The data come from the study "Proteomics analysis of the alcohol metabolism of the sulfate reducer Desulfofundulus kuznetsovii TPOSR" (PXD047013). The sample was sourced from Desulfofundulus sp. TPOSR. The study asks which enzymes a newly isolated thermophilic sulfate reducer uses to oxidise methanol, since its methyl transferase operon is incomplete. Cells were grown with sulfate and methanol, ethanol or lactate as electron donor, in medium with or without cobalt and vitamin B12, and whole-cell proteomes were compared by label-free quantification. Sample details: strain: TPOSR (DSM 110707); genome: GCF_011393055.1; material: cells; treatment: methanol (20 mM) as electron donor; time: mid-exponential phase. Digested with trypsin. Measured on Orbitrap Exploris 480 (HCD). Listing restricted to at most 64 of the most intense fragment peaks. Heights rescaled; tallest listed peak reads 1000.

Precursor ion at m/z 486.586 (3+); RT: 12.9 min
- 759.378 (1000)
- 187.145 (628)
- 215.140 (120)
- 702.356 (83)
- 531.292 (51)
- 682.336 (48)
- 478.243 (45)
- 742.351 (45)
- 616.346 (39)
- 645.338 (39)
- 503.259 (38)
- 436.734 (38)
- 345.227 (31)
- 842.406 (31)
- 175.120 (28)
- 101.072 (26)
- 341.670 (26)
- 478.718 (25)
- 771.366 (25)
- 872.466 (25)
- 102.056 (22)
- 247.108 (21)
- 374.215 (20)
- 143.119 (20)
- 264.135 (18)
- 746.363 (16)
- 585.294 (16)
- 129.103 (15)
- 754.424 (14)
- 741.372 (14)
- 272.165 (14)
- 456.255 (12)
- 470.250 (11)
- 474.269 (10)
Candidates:
- AREVEEGALEQAR	probable
Mods: none
Elemental formula: C59H100N20O23
Theoretical neutral mass: 1456.7270 Da
Share of listed intensity explained: 12%
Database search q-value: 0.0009
Cleavage: one end was not made by the enzyme
Stretches of unproven order: A1-V4, E6-G7, Q11-A12
Annotated peaks: 175.120: y1; 374.215: y3; 503.259: y4; 616.346: y5; 456.255: b4; 585.294: b5; 771.366: b7; 842.406: b8; 478.243: b9++; 101.072: immonium Q; 102.056: immonium E